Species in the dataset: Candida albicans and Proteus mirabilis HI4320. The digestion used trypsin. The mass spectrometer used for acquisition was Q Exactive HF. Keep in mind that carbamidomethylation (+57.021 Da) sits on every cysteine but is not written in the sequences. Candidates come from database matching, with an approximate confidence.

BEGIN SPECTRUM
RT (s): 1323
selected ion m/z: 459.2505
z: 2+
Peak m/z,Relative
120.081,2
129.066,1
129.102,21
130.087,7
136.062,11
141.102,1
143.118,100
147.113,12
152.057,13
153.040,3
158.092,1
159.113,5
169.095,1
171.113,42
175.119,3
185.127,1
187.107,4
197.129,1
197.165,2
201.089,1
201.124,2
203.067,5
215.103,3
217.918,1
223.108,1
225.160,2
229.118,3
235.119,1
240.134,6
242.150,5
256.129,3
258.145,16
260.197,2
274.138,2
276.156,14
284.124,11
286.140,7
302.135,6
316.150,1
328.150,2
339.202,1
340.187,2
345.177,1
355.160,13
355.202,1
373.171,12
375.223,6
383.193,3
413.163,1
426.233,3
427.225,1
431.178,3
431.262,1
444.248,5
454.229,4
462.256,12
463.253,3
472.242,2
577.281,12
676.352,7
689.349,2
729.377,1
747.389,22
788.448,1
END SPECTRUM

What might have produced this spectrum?
AVAVDSVEK
Conf.: confident, 99%

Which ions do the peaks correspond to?
147.113 y1, 276.156 y2, 375.223 y3, 462.256 y4, 577.281 y5, 676.352 y6, 747.389 y7, 171.113 b2, 242.150 b3, 129.102 y1-18, 130.087 y1-17, 258.145 y2-18, 444.248 y4-18, 729.377 y7-18, 143.118 a2, 159.113 SV-28 internal, 187.107 SV internal, 201.124 VE-28 internal, 203.067 DS internal, 215.103 VD internal, 229.118 VE internal, 284.124 VDS-18 internal, 286.140 AVD internal, 302.135 VDS internal, 316.150 SVE internal, 373.171 AVDS internal, 431.178 DSVE internal

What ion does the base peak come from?
That peak, m/z 143.118, is a2: the first 2 residues (AV), charge 1+, minus CO.

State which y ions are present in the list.
y1, y2, y3, y4, y5, y6 and y7.

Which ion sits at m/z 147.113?
The ion at m/z 147.113 is y1, corresponding to the last residue (K), charge 1+.

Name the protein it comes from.
Protease (degQ, B4EXL6, Proteus mirabilis), residues 395 to 403.